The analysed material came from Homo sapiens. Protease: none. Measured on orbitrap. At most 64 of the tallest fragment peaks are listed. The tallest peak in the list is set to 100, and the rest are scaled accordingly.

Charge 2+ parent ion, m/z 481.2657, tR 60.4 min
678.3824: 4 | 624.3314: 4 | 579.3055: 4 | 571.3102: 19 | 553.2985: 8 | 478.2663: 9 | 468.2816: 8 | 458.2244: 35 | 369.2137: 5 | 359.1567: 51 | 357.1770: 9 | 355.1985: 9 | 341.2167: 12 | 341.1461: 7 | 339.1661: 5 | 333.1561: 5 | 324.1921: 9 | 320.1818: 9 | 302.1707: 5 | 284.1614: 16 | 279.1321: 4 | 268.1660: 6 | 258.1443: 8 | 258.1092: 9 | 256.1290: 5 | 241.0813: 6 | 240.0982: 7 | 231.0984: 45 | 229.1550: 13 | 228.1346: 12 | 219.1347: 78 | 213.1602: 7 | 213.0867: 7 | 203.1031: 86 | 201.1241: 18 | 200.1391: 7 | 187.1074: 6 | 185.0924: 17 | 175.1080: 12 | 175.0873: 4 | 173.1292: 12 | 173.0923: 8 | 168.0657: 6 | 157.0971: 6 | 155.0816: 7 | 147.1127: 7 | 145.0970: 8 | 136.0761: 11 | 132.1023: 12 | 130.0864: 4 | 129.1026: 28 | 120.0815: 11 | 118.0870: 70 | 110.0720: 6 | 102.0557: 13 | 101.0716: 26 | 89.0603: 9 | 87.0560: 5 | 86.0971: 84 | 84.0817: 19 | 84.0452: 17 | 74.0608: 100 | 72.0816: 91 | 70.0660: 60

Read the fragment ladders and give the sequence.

The precursor ion (m/z 481.2657, charge 2+) has a neutral mass of 960.517 Da.

y series read C-terminus first; origin at water plus a proton (19.018):
y1 118.0870: +99.0692 = V
y2 219.1347: +101.0477 = T
y3 320.1818: +101.0471 = T
Remaining mass between the last y ion and MH+: 641.34 = an open gap

In the b series, reading runs from the N-terminus and begins at a proton (1.007):
b2 231.0984: +230.0911 = possibly E + T, or M + V (order not shown)
b3 359.1567: +128.0583 = Q
b4 458.2244: +99.0677 = V
b5 571.3102: +113.0858 = L/I

From b 571.3102, y 320.1818 and the neutral mass: 71.04 = A

The steps fix [gap 230.0911]QVLATTV, where a mass stands for residues that they leave open. Each L may be isoleucine.

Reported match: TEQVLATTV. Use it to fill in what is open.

Gap 230.0911 -> TE (230.090)
Peptide mass: 960.513 Da (calculated).

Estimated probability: 99%
Labelled peaks: [(72.08, "imm(V)"), (74.06, "a1"), (84.05, "imm(E-H2O)"), (86.10, "imm(L/I)"), (101.07, "imm(Q)"), (102.06, "imm(E)"), (118.09, "y1"), (145.10, "AT-CO internal"), (155.08, "AT-H2O internal"), (173.09, "AT internal"), (200.14, "QV-CO internal"), (201.12, "y2-H2O"), (203.10, "a2"), (213.09, "b2-H2O"), (213.16, "VL internal"), (219.13, "y2"), (228.13, "QV internal"), (231.10, "b2"), (240.10, "EQ-H2O internal"), (258.11, "EQ internal"), (302.17, "y3-H2O"), (320.18, "y3"), (339.17, "EQV-H2O internal"), (341.15, "b3-H2O"), (341.22, "QVL internal"), (357.18, "EQV internal"), (359.16, "b3"), (458.22, "b4"), (553.30, "b5-H2O"), (571.31, "b5"), (624.33, "b6-H2O")]